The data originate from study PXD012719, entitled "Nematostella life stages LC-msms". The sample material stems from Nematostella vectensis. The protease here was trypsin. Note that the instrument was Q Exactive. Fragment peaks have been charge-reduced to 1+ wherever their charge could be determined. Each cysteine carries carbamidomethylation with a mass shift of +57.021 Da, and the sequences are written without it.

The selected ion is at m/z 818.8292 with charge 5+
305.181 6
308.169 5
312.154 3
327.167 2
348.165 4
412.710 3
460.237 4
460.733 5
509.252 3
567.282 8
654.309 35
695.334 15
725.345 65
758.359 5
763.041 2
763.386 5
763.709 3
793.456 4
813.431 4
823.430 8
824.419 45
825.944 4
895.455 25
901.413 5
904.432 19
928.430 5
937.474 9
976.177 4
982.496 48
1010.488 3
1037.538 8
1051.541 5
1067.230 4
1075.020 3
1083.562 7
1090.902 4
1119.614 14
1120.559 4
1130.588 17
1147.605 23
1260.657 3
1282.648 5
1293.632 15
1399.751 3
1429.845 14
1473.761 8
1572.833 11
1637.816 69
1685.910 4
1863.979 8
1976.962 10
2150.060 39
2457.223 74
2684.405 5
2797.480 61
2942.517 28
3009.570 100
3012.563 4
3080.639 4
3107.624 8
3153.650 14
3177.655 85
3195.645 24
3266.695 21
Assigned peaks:
mz,ion
305.181,y3
567.282,y5
654.309,y6
725.345,y7
824.419,y8
412.710,y8^2+
895.455,y9
982.496,y10
1293.632,y13
3153.650,y30
695.334,b6
348.165,b6^2+
823.430,b7
937.474,b8
1147.605,b10
1473.761,b14
1572.833,b15
1685.910,b16
2684.405,b24
2797.480,b25
3009.570,b27
3195.645,b29
3266.695,b30
460.237,b8-18^2+
460.733,b8-17^2+
509.252,b9-17^2+
1130.588,b10-17
3177.655,b29-18
1119.614,a10
312.154,internal PDV
327.167,internal PSAA
Top hit: HVETVEKNPLPSAAVLKEEMRPEVLPDVSAVASFDASK
Chance of being right: 0.90
Error: +0.1 ppm; Intensity explained: 65%; Cleavages seen: 17 of 37; Residues whose order the peaks leave open: H1-E6, P9-L10, P11-A14, K17-V24, P26-D27, F34-D35, A36-K38